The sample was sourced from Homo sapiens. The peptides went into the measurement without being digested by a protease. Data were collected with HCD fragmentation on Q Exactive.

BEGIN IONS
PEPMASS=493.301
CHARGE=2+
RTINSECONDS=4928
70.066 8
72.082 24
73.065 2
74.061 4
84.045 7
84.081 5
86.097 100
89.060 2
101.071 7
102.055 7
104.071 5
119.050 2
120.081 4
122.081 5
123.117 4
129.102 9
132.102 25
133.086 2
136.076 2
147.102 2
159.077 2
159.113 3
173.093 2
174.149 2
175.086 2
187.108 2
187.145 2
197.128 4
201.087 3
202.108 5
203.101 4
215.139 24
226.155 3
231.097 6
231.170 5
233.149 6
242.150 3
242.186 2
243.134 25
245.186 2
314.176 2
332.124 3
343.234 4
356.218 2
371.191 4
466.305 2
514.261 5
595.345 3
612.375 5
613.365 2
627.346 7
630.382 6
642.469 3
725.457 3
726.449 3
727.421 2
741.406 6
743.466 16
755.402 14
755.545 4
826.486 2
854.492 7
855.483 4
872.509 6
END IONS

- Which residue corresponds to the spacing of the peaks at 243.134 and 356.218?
  They sit 113.084 apart, and that matches leucine or isoleucine (L/I) (residue mass 113.084).

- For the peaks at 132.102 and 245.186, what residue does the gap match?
  Delta = 113.084; match: leucine or isoleucine (L/I) (residue mass 113.084).

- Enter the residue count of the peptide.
  Peptide length = 8 residues.

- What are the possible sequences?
  * LEIQKELL, 0.90

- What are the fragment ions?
  y1: 132.102
y2: 245.186
y5: 630.382
y6: 743.466
y7: 872.509
b2: 243.134
b3: 356.218
b5: 612.375
b7: 854.492
y6-18: 725.457
y7-17: 855.483
b5-17: 595.345
a2: 215.139
internal IQ: 242.150
internal EIQ: 371.191
imm. E-18: 84.045
imm. K-17: 84.081
imm. L/I: 86.097
imm. Q: 101.071
imm. E: 102.055

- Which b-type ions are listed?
  b2, b3, b5 and b7.

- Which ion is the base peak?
  m/z 86.097 is labelled imm. L/I, which refers to the immonium ion of leucine or isoleucine.

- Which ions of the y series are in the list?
  y1, y2, y5, y6 and y7.